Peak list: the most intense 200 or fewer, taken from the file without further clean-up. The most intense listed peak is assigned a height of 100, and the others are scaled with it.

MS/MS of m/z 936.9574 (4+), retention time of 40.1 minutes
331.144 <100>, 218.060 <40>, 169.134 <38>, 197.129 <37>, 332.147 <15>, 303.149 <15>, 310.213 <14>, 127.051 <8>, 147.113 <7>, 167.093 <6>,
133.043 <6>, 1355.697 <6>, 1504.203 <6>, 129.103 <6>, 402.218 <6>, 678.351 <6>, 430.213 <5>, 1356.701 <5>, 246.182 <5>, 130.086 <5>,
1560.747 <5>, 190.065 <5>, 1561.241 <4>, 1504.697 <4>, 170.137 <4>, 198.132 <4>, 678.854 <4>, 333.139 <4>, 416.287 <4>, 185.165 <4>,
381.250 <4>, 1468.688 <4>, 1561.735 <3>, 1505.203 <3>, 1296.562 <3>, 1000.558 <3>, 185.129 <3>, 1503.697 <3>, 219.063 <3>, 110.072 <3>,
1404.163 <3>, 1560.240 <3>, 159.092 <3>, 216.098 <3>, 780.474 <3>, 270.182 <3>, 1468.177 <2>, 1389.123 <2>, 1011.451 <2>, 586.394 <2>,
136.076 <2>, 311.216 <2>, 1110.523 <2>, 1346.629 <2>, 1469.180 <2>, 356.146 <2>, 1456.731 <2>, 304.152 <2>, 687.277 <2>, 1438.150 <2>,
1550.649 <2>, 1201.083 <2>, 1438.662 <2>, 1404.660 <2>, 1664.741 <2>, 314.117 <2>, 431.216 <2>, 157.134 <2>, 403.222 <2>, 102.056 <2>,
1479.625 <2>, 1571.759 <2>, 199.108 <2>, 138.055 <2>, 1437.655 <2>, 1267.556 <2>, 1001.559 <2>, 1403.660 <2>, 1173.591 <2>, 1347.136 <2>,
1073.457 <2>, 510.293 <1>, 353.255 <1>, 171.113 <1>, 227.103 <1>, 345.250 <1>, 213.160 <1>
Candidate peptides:
1. C(cam)GLVPVLAENYETRPGSAC(cam)VDTPEEGYH(cam)AVAVVK	90%
PTMs: carbamidomethylation on C1, carbamidomethylation on C19 and carbamidomethylation on H28 | Molecular formula: C162H254N44O54S2 | Precursor error: +2.2 ppm | Matched intensity: 89% | Backbone bonds with an ion: 18 of 33 | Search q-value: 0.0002 | Protein's organism: Equus caballus | Observed mass: 3743.800 Da | Order not fixed by the main ion series: C1-G2, P5-V6, Y11-V20, P23-E25, G26-Y27, A29-V30
Peaks accounted for: 147.113 y1, 246.182 y2, 345.250 y3, 416.287 y4, 586.394 y6, 780.474 y7, 1000.558 y9, 1355.697 y12, 678.351 y12++, 1456.731 y13, 1571.759 y14, 1346.629 y24++, 1403.660 y25++, 1468.177 y26++, 1503.697 y27++, 1560.240 y28++, 218.060 b2, 331.144 b3, 430.213 b4, 1110.523 b30+++, 129.103 y1-H2O, 130.086 y1-NH3, 133.043 a1, 190.065 a2, 303.149 a3, 402.218 a4, 157.134 int LA-CO, 169.134 int VP-CO, 171.113 int GL, 185.129 int LA, 185.165 int LV-CO, 197.129 int VP, 199.108 int TP, 213.160 int LV, 216.098 int GSA, 227.103 int PE, 270.182 int GLV, 310.213 int LVP, 356.146 int PEE, 381.250 int PVLA, 510.293 int PVLAE, 102.056 immonium E, 110.072 immonium H, 136.076 immonium Y, 170.137 int VP-CO isotope, 198.132 int VP isotope, 219.063 b2 isotope, 304.152 a3 isotope, 311.216 int LVP isotope, 332.147 b3 isotope, 403.222 a4 isotope, 431.216 b4 isotope, 678.854 y12++ isotope, 1001.559 y9 isotope, 1347.136 y24++ isotope, 1356.701 y12 isotope, 1404.163 y25++ isotope, 1404.660 y25++ 2nd isotope, 1468.688 y26++ isotope, 1469.180 y26++ 2nd isotope, 1504.203 y27++ isotope, 1504.697 y27++ 2nd isotope, 1505.203 y27++ 3rd isotope, 1560.747 y28++ isotope, 1561.241 y28++ 2nd isotope, 1561.735 y28++ 3rd isotope

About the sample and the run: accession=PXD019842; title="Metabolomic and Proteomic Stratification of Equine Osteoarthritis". The sample was sourced from Equus caballus. Conditions of this sample: material: synovial fluid; extract: native (no depletion). Protein digestion was performed with trypsin. Mass spectrometer: Q Exactive.